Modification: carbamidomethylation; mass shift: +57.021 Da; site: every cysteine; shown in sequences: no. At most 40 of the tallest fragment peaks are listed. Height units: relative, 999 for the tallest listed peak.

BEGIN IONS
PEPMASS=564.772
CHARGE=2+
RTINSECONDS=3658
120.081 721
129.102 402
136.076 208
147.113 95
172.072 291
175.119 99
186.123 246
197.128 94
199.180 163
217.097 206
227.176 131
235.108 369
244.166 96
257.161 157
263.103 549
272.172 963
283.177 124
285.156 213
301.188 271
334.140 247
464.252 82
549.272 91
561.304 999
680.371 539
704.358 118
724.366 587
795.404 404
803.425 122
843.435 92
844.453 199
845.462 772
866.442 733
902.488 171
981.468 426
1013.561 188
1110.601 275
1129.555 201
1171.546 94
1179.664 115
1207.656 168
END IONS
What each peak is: 147.11 -> y1 +K, 244.17 -> y2 +P, 301.19 -> y3 +G, 464.25 -> y4 +Y, 561.30 -> y5 +P, 724.37 -> y6 +Y, 795.40 -> y7 +A, 866.44 -> y8 +A, 981.47 -> y9 +D, 263.10 -> b2 +FD, 334.14 -> b3 +A, 129.10 -> y1-H2O, 283.18 -> y3-H2O, 235.11 -> a2, 120.08 -> imm. F, 136.08 -> imm. Y
ID: FDAAYPYGPK
Match probability: 99%
Competing matches: nothing close
Share of listed intensity explained: 53%
Bond coverage: 9 of 9
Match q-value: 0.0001

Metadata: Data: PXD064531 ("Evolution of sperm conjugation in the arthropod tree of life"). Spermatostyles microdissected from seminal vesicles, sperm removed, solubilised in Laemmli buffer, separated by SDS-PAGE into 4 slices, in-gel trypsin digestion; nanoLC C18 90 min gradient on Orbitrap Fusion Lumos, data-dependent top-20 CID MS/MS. The sample: organism: Cuerna striata; material: spermatostyles (pooled from several males); extract: SDS-PAGE gel slice, in-gel tryptic digest; fraction: gel slice 3. Enzymatic digestion was performed using trypsin. Acquisition was done on Orbitrap Fusion Lumos.